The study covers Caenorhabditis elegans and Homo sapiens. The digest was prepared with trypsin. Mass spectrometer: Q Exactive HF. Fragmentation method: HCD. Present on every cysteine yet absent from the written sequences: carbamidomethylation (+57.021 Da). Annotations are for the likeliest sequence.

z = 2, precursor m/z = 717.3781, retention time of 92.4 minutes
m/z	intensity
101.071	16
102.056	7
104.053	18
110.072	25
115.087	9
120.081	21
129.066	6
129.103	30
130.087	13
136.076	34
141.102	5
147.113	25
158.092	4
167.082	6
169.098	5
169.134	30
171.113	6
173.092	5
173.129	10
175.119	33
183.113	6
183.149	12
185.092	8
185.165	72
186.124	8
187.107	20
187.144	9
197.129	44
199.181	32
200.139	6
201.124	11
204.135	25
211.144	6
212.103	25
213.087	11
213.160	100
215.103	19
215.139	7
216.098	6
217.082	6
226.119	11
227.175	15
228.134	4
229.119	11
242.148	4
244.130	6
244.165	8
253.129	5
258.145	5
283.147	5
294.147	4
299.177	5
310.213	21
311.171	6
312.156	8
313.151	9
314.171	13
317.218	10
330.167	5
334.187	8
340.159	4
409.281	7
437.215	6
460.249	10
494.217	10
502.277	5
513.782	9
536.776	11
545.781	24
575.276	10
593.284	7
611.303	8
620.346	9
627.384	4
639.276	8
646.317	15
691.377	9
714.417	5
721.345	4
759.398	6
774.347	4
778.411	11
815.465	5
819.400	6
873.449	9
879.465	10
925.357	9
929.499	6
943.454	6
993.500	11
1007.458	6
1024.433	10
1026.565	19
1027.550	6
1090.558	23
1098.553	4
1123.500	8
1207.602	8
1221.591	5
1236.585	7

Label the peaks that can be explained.
147.11 [y1 +K], 204.14 [y2 +G], 317.22 [y3 +I], 620.35 [y6 +GM[+15.9949]V], 691.38 [y7 +A], 778.41 [y8 +S], 879.47 [y9 +T], 993.50 [y10 +N], 1090.56 [y11 +P], 545.78 [y11 2+], 1221.59 [y12 +M], 611.30 [y12 2+], 213.16 [b2 +IV], 129.10 [y1-H2O], 130.09 [y1-NH3], 186.12 [y2-H2O], 187.11 [y2-NH3], 627.38 [y7-CH4SO], 714.42 [y8-CH4SO], 815.47 [y9-CH4SO], 929.50 [y10-CH4SO], 1026.57 [y11-CH4SO], 513.78 [y11-CH4SO 2+], 536.78 [y11-H2O 2+], 185.17 [a2], 216.10 [internal-SAG], 313.15 [internal-PNT], 104.05 [Imm-M]

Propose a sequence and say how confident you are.
#1 IVMPNTSAGM[+15.9949]VIGK [0.99]

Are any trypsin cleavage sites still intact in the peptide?
Missed sites: 0.